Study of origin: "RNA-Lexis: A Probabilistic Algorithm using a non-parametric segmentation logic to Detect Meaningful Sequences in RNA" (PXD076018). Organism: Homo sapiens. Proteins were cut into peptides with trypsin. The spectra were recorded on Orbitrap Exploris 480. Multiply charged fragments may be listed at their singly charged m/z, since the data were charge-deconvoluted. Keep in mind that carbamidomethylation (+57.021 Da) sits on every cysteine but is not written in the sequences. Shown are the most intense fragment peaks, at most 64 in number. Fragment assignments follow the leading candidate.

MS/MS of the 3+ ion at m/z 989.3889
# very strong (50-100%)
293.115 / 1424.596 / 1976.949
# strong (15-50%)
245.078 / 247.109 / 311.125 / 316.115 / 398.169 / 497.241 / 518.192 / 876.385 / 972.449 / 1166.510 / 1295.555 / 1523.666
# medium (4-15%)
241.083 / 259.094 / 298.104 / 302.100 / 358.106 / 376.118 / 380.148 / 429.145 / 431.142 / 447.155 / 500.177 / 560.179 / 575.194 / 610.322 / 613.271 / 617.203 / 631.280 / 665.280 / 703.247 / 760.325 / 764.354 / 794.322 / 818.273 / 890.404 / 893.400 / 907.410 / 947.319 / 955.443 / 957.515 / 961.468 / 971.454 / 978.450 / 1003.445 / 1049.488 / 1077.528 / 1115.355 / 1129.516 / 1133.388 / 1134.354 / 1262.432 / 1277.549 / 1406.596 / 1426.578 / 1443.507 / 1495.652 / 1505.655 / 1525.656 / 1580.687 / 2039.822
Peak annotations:
311.125  y2
1443.507  y14
245.078  b2
376.118  b3
447.155  b4
518.192  b5
631.280  b6
760.325  b7
1003.445  b9
1166.510  b10
1295.555  b11
1424.596  b12
1523.666  b13
1580.687  b14
293.115  y2-18
358.106  b3-18
429.145  b4-18
613.271  b6-18
1277.549  b11-18
1406.596  b12-18
1505.655  b13-18
241.083  internal EE-18
259.094  internal EE
298.104  internal EGE-18
302.100  internal DGE
316.115  internal EGE
431.142  internal GEDE
Best match: EDMAALEKDYEEVGADSADGEDEGEEY (99%)
Modified residues: none; Calculated monoisotopic mass: 2965.1455 Da; Bond coverage: 13 of 26; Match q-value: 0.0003; From protein: Tubulin alpha-1C chain (TUBA1C, Q9BQE3); Residues: 423-449; Taxon: Homo sapiens; Residues the ladder does not order: E1-D2, K8-D9, A15-E25, E26-Y27